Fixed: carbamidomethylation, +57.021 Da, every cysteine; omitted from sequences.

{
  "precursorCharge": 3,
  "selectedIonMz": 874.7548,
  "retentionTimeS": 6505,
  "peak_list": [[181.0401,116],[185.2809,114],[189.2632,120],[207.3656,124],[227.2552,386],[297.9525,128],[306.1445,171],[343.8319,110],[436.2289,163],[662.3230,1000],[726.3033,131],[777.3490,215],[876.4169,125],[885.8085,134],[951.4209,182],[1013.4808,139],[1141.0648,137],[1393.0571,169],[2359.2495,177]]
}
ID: GTFAHLSELHCDKLHVDPENFR (good)
PTMs: only the fixed ones
Formula: C115H172N34O35S
Calculated monoisotopic mass: 2621.2445 Da
Precursor error: -0.7 ppm
Explained intensity: 47%
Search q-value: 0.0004
Observed mass: 2621.243 Da
Assigned peaks:
| m/z | ion |
|---|---|
| 436.2289 | y3 |
| 662.3230 | y5 |
| 777.3490 | y6 |
| 876.4169 | y7 |
| 1013.4808 | y8 |
| 306.1445 | b3 |

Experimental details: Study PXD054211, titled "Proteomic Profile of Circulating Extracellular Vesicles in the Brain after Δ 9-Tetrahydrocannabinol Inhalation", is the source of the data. The biological source of the sample is Rattus norvegicus. Recorded for this sample: strain: Wistar; material: cerebrospinal fluid extracellular vesicles; extract: size-exclusion EV isolation, RIPA lysis, tryptic digest. Peptides were produced with trypsin as the protease. Acquisition instrument: Q Exactive HF-X.